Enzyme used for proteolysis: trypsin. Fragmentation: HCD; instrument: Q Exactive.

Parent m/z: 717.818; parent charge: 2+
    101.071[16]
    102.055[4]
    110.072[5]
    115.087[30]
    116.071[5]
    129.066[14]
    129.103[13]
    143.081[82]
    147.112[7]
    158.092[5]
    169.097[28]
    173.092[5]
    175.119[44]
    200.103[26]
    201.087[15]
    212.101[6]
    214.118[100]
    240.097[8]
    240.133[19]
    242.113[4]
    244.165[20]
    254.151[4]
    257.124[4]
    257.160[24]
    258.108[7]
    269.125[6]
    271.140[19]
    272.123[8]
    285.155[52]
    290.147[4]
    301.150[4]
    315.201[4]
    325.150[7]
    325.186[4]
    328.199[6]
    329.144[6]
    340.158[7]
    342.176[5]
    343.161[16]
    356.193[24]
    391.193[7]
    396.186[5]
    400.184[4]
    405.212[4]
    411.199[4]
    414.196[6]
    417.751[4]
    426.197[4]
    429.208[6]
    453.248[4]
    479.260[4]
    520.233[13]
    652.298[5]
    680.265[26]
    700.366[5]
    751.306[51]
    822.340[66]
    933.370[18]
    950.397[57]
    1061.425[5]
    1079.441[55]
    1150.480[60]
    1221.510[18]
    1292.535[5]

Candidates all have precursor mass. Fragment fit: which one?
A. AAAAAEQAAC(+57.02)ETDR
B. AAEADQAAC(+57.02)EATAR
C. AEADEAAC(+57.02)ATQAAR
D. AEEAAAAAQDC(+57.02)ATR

The answer is AAAAAEQAAC(+57.02)ETDR, option A. Matching the b and y ions to the spectrum gives 15 for A, 5 for B, 3 for C and 2 for D.

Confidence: near certain
Labelled peaks:
- 175.119: y(1) +R
- 290.147: y(2) +D
- 391.193: y(3) +T
- 520.233: y(4) +E
- 680.265: y(5) +C(+57.02)
- 751.306: y(6) +A
- 822.340: y(7) +A
- 950.397: y(8) +Q
- 1079.441: y(9) +E
- 1150.480: y(10) +A
- 1221.510: y(11) +A
- 143.081: b(2) +AA
- 214.118: b(3) +A
- 285.155: b(4) +A
- 356.193: b(5) +A
- 158.092: y(1)-17
- 933.370: y(8)-17
- 1061.425: y(9)-18
- 115.087: a(2)
- 257.160: a(4)
- 328.199: a(5)
- 173.092: int(AE-28)
- 200.103: int(QA)
- 201.087: int(AE)
- 240.097: int(EQ-18)
- 258.108: int(EQ)
- 271.140: int(QAA)
- 272.123: int(AAE)
- 329.144: int(AEQ)
- 343.161: int(AAAE)
- 400.184: int(AAEQ)
- 101.071: Q immonium
- 102.055: E immonium